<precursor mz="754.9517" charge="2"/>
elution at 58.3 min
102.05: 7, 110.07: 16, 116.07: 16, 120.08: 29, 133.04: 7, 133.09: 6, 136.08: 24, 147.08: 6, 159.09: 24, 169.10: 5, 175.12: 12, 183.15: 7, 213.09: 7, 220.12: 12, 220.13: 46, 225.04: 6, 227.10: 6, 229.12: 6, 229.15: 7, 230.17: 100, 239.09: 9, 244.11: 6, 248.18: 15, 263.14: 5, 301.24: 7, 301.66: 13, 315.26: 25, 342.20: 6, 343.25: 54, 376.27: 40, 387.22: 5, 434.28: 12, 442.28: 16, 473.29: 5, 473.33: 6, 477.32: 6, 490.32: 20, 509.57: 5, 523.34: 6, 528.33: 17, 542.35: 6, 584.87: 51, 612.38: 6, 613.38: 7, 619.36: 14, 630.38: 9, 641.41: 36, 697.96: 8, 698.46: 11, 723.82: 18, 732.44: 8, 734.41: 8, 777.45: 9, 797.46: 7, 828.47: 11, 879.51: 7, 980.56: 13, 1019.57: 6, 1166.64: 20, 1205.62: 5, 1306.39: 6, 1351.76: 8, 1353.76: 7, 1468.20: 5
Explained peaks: y1 +K[TMT6plex] (376.27); y2 +N (490.32); y3 +E (619.36); y4 +I (732.44); y5 +F (879.51); y6 +T (980.56); y7 +W (1166.64); b1 +[TMT6plex]-I (343.25); b3 +WT (630.38); b4 +F (777.45); b6 +IE (1019.57); y2-17 (473.29); a1 (315.26); immonium E (102.05); immonium F (120.08); immonium W (159.09); tag ion (230.17)
Best candidate: [TMT6plex]-IWTFIENK[TMT6plex]
Posterior probability: 99%
Lower-ranked matches: n/a
PTMs: a TMT 6/10/11-plex tag on the N-terminus and a TMT 6/10/11-plex tag on K8
Monoisotopic mass: 1507.8804 Da
Share of listed intensity explained: 43%
Organism: Oceanidesulfovibrio marinus

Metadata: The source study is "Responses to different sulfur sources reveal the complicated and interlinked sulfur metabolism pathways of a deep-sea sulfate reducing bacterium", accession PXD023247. The sample derives from Oceanidesulfovibrio marinus. Experimental condition: run type: fraction series; strain: CS1; material: cells. For digestion, trypsin was used. Instrument: Q Exactive Plus (fragmentation by HCD).